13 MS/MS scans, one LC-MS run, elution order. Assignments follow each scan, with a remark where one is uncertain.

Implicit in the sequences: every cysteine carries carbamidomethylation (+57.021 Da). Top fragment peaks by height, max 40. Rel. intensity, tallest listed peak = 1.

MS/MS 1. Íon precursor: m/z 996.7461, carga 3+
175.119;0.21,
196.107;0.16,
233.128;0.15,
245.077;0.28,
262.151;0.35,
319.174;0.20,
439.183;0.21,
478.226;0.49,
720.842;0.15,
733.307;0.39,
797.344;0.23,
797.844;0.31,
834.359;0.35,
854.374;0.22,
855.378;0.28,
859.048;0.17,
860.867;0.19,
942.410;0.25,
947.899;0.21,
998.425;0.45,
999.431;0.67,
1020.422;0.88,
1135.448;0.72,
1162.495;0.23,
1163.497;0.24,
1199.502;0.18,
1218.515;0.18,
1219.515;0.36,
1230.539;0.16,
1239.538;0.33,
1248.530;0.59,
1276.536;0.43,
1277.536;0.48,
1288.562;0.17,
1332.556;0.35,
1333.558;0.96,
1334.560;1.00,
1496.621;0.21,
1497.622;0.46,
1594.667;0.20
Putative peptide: GTDDS[Phospho]PKNSQEDLQDRHVSSEEMM[Oxidation]R as its M+1 isotope (30%); alternatively EDAPPEDKES[Phospho]ESEAKLDGETASDSESR (15%); alternatively GT[Phospho]DDSPKNSQEDLQDRHVSSEEM[Oxidation]MR as its M+1 isotope (5%); alternatively GT[Phospho]DDSPKNSQEDLQDRHVSSEEMM[Oxidation]R as its M+1 isotope (5%)
Assignments for the leading candidate:
* 1333.558 = b(23)++
* 1497.622 = b(14)-H3PO4
* 797.344 = b(8)-H3PO4
* 175.119 = y(1)

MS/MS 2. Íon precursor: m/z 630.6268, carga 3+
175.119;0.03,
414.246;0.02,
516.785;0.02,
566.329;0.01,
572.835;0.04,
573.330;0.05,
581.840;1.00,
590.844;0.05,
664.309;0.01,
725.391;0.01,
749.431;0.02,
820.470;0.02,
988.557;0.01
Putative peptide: QEGFS[Phospho]DRIVLCTLDR as its M+1 isotope (60%)
Assignments:
* 573.330 = y(9)++
* 175.119 = y(1)
* 664.309 = y(5)

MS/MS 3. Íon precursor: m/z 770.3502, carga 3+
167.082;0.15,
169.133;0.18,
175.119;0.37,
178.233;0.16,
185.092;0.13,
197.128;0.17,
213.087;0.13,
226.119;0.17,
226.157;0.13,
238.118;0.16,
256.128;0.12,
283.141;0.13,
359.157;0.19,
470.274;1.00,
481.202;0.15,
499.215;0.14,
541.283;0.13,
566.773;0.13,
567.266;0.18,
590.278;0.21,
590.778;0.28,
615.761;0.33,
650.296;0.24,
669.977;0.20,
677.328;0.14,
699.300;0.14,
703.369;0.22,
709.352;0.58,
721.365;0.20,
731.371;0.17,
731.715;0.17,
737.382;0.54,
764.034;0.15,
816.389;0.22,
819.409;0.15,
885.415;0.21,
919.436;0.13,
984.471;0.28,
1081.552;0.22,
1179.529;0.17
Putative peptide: VPSAPGQES[Phospho]PVPDTKST[Phospho]PPTR as its M+1 isotope (25%); alternatively VPSAPGQES[Phospho]PVPDTKS[Phospho]TPPTR as its M+1 isotope (15%); alternatively VPS[Phospho]APGQESPVPDTKST[Phospho]PPTR as its M+1 isotope (10%); alternatively VPSAPGQES[Phospho]PVPDT[Phospho]KSTPPTR as its M+1 isotope (10%)
Assignments for the leading candidate:
* 470.274 = y(4)
* 175.119 = y(1)
* 590.778 = y(10)++ iso1
* 1081.552 = y(10)-H3PO4
* 590.278 = y(10)++
* 169.133 = a(2)
* 226.119 = int APG
* 197.128 = b(2)
* 1179.529 = y(10)
* 238.118 = int PSA-H2O
* 919.436 = b(18)-H3PO4++
* 541.283 = y(10)-H3PO4++
* 283.141 = int PGQ
* 256.128 = int PSA

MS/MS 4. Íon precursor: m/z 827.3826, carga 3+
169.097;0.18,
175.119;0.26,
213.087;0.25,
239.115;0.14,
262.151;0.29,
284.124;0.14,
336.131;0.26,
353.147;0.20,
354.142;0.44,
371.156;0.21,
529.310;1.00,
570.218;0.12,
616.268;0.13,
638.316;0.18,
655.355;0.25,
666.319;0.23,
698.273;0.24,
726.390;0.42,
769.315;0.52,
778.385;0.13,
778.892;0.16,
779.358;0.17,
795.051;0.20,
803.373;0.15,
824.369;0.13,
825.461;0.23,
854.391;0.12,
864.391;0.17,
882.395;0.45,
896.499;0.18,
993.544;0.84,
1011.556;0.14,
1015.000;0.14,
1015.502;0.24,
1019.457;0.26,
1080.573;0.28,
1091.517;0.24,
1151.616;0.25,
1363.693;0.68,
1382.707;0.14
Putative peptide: SEHTN[Deamidated]GAALHPDASPAVAGS[Phospho]PAVSR (90%)
Modified residues: deamidation on N5 and phosphorylation on S20
Backbone bonds with an ion: 14 of 24
Assignments:
* 529.310 = y(5)
* 993.544 = y(11)-H3PO4
* 1363.693 = y(15)-H3PO4
* 769.315 = b(8)
* 882.395 = b(9)
* 354.142 = b(3)
* 726.390 = y(8)-H3PO4
* 262.151 = y(2)
* 1080.573 = y(12)-H3PO4
* 1019.457 = b(10)
* 175.119 = y(1)
* 336.131 = b(3)-H2O
* 213.087 = int PD
* 1151.616 = y(13)-H3PO4
* 655.355 = y(7)-H3PO4
* 698.273 = b(7)
* 1015.502 = y(22)-H3PO4++ iso1
* 1091.517 = y(11)
* 825.461 = y(9)-H3PO4
* 371.156 = int PDAS
* 896.499 = y(10)-H3PO4
* 169.097 = int PA
* 864.391 = b(18)++
* 779.358 = b(16)++
* 284.124 = int PDA
* 1015.000 = y(22)-H3PO4++
* 239.115 = int HT
* 824.369 = y(8)
* 616.268 = b(12)++
* 570.218 = b(5)

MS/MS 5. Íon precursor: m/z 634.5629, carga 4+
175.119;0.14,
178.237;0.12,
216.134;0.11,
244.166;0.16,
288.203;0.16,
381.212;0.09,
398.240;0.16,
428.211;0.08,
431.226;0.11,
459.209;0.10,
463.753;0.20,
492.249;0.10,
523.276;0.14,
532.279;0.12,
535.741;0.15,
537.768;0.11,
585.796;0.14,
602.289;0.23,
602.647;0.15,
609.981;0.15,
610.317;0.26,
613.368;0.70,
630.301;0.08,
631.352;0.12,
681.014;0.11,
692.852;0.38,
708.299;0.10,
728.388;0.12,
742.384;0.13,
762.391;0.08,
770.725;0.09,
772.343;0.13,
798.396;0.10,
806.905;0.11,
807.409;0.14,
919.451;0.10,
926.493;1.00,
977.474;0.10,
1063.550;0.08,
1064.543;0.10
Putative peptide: KSS[Phospho]LPN[Deamidated]SKEVPSHHPTDPVELR (90%)
Modified residues: phosphorylation on S3 and deamidation on N6
Backbone bonds with an ion: 11 of 21
Assignments:
* 926.493 = y(8)
* 613.368 = y(5)
* 692.852 = y(12)++
* 610.317 = b(6)-H3PO4
* 463.753 = y(8)++
* 288.203 = y(2)
* 398.240 = b(4)-H3PO4
* 609.981 = y(16)+++
* 523.276 = y(9)-H2O++
* 807.409 = y(14)++ iso1
* 175.119 = y(1)
* 742.384 = y(13)++
* 728.388 = y(6)
* 532.279 = y(9)++
* 216.134 = b(2)
* 806.905 = y(14)++
* 708.299 = b(6)
* 459.209 = int PSHH
* 798.396 = y(14)-NH3++
* 630.301 = p-NH3++++
* 1063.550 = y(9)
* 428.211 = int PN[Deamidated]SK

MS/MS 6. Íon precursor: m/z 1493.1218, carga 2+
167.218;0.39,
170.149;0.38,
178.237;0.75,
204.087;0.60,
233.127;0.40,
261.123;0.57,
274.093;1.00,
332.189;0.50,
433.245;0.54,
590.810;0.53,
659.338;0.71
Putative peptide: LGEDPYYTENGGGQGYSSGPGAS[Phospho]PETQGK as its M+2 isotope (50%)
Assignments:
* 659.338 = y(6)
* 433.245 = y(4)
* 332.189 = y(3)

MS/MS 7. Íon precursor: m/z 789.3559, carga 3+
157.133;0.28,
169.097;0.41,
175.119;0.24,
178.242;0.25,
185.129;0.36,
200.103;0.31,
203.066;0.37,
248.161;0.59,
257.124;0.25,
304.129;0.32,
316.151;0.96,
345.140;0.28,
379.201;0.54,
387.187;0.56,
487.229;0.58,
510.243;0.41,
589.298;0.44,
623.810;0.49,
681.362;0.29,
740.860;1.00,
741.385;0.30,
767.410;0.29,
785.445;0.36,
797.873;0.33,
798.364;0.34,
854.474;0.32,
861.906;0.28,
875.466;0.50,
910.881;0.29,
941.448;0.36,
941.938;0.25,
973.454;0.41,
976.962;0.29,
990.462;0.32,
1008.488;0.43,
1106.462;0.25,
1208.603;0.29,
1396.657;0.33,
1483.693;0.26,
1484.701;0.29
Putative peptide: SDIAAAQQSGMS[Phospho]LSN[Deamidated]SKVMMTK (90%)
Modified residues: phosphorylation on S12 and deamidation on N15
Backbone bonds with an ion: 6 of 21
Assignments:
* 316.151 = b(3)
* 248.161 = y(2)
* 387.187 = b(4)
* 379.201 = y(3)
* 1008.488 = y(9)-H2O
* 510.243 = y(4)
* 203.066 = b(2)
* 941.448 = y(18)-H3PO4++
* 1396.657 = y(13)-H3PO4
* 1484.701 = y(14)-H3PO4 iso1
* 1208.603 = y(11)-H3PO4
* 976.962 = y(19)-H3PO4++
* 910.881 = y(16)-NH3++
* 1483.693 = y(14)-H3PO4

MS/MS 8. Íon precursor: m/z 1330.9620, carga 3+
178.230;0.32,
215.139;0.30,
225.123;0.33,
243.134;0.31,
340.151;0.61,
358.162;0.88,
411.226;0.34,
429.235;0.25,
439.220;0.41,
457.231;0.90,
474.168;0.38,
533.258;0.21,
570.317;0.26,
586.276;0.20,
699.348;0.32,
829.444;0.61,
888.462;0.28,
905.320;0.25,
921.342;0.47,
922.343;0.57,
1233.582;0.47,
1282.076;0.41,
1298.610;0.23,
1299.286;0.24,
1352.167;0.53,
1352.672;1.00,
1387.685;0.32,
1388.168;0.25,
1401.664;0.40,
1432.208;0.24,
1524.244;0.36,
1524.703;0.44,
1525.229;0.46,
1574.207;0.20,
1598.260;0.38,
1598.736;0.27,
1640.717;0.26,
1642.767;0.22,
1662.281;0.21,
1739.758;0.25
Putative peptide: EIDVLEFGESAPAAS[Phospho]KEN[Deamidated]SAAPSPGRPQSASPAKEEQK (60%); alternatively EIDVLEFGESAPAAS[Phospho]KENSAAPSPGRPQ[Deamidated]SASPAKEEQK (20%); alternatively EIDVLEFGESAPAASKENSAAPSPGRPQSAS[Phospho]PAKEEQK as its M+1 isotope (5%)
Assignments for the leading candidate:
* 1352.672 = y(27)-H3PO4++ iso1
* 457.231 = b(4)
* 358.162 = b(3)
* 829.444 = y(7)
* 340.151 = b(3)-H2O
* 1352.167 = y(27)-H3PO4++
* 439.220 = b(4)-H2O
* 1524.244 = y(31)-H3PO4++
* 225.123 = b(2)-H2O
* 1387.685 = y(28)-H3PO4++
* 243.134 = b(2)
* 215.139 = a(2)
* 888.462 = y(17)-H2O++
* 570.317 = b(5)
* 429.235 = a(4)
* 533.258 = y(4)

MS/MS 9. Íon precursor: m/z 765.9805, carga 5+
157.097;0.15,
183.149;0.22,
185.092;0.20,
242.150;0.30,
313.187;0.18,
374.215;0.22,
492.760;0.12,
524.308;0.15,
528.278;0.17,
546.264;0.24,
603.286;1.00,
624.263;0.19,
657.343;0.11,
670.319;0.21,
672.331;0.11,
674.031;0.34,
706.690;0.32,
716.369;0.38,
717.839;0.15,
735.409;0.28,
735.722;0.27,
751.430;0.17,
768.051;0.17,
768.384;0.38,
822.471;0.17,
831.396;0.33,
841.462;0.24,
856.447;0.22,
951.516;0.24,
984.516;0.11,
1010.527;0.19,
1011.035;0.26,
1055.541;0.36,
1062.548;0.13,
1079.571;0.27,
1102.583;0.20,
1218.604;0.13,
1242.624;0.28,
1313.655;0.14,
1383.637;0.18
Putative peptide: none found

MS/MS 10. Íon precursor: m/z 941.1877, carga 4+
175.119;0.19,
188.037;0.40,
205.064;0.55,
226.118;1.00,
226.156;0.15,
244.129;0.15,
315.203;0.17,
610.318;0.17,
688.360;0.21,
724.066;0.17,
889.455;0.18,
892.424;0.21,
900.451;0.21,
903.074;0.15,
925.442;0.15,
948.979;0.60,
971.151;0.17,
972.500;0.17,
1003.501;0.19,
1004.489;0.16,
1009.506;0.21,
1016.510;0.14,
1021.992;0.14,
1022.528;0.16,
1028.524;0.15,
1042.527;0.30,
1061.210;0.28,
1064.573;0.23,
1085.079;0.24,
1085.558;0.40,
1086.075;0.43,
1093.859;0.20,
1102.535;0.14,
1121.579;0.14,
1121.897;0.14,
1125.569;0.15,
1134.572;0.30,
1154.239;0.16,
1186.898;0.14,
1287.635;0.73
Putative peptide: GM[Oxidation]YDGPVFDLTTT[Phospho]PKGGTPAGSTRGS[Phospho]PTRPNPPVR as its M+1 isotope (15%); alternatively GM[Oxidation]YDGPVFDLTTT[Phospho]PKGGT[Phospho]PAGSTRGSPTRPNPPVR as its M+1 isotope (10%); alternatively GM[Oxidation]YDGPVFDLT[Phospho]TTPKGGTPAGSTRGS[Phospho]PTRPNPPVR as its M+1 isotope (5%)
Assignments for the leading candidate:
* 205.064 = b(2)
* 1085.558 = y(21)++
* 1085.079 = y(22)-H3PO4++
* 175.119 = y(1)
* 972.500 = y(20)-H3PO4++
* 1125.569 = y(22)-NH3++

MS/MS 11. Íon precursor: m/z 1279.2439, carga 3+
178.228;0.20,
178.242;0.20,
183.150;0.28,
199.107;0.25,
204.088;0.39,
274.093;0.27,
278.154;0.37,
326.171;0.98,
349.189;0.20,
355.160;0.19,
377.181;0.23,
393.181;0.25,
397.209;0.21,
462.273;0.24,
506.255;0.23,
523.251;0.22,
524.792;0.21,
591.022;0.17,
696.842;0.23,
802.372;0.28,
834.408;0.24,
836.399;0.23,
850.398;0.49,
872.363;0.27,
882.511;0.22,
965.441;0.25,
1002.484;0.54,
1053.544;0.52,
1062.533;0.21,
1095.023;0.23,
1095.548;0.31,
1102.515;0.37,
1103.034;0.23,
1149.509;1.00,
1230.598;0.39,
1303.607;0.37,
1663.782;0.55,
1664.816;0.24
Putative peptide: EPAPLNGSAAELPATKEENQTGPTTT[Phospho]PSDTQDLDMK as its M+1 isotope (30%); alternatively EPAPLNGSAAELPATKEENQTGPTT[Phospho]TPSDTQDLDMK as its M+1 isotope (10%); alternatively EPAPLNGSAAELPATKEENQTGPT[Phospho]TTPSDTQDLDMK as its M+1 isotope (5%); alternatively EPAPLNGSAAELPATKEENQT[Phospho]GPTTTPSDTQDLDMK as its M+1 isotope (5%)
Assignments for the leading candidate:
* 1149.509 = y(10)
* 850.398 = y(7)
* 1230.598 = b(13)-NH3
* 278.154 = y(2)
* 199.107 = a(2)
* 393.181 = y(3)
* 377.181 = b(4)-H2O
* 1095.023 = b(22)-NH3++

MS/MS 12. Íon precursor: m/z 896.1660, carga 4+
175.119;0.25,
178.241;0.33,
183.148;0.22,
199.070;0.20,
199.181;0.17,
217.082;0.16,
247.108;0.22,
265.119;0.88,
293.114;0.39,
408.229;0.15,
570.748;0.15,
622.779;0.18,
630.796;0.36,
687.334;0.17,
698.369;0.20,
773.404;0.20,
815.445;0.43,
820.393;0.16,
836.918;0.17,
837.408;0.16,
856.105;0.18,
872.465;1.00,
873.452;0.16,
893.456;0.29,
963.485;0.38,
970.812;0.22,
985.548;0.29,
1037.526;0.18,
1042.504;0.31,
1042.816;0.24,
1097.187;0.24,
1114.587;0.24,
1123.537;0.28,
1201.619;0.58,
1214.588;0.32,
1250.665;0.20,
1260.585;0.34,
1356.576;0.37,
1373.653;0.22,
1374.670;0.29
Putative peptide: EYYSEADASHCIQQILEAVLHCHQMGVVHR as its M+1 isotope (40%); alternatively EYYSEADASHCIQ[Deamidated]QILEAVLHCHQMGVVHR (20%); alternatively EYYSEADASHCIQQ[Deamidated]ILEAVLHCHQMGVVHR (20%)
Assignments for the leading candidate:
* 265.119 = a(2)
* 293.114 = b(2)
* 963.485 = y(8)
* 630.796 = y(10)++
* 1260.585 = y(10)
* 1214.588 = y(20)++
* 1042.504 = y(27)+++
* 893.456 = y(15)++
* 1123.537 = y(9)
* 175.119 = y(1)
* 1373.653 = y(11)
* 698.369 = y(6)
* 836.918 = y(14)++
* 687.334 = y(11)++

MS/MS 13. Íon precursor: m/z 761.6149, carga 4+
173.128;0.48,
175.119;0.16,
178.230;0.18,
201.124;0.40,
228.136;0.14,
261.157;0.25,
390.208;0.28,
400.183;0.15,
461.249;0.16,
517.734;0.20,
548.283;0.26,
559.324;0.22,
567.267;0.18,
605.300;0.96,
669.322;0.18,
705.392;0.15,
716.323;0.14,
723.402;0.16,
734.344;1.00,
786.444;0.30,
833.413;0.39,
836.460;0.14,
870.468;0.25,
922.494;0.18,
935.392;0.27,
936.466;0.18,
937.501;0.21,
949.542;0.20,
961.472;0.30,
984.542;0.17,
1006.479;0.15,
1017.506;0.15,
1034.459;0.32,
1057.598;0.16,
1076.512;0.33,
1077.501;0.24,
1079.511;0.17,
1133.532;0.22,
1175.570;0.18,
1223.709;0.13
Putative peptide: SPSQS[Phospho]SLPAVVVETFSATVN[Deamidated]GAVEGSAGTGR (85%)
Modified residues: phosphorylation on S5 and deamidation on N20
Backbone bonds with an ion: 14 of 30
Assignments:
* 734.344 = y(8)
* 605.300 = y(7)
* 173.128 = int SL-CO
* 201.124 = int SL
* 833.413 = y(9)
* 1076.512 = y(12)
* 1034.459 = b(10)
* 961.472 = y(11)
* 390.208 = y(4)
* 935.392 = b(9)
* 548.283 = y(6)
* 1133.532 = b(11)
* 1175.570 = y(13)
* 669.322 = b(7)-H3PO4
* 936.466 = b(10)-H3PO4
* 175.119 = y(1)
* 461.249 = y(5)
* 400.183 = b(4)
* 716.323 = y(8)-H2O
* 228.136 = int GAV

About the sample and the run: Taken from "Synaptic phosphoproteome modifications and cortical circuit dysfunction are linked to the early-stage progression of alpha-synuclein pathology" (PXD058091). The sample originates from Mus musculus. Recorded for this sample: strain: C57; material: sensorimotor cortex homogenate; treatment: alpha-synuclein preformed fibrils; time: 3 months post-injection; extract: phosphopeptide enrichment (PolyMAC). Digestion enzyme: trypsin. Spectra were acquired by HCD fragmentation; the instrument was Orbitrap Fusion Lumos.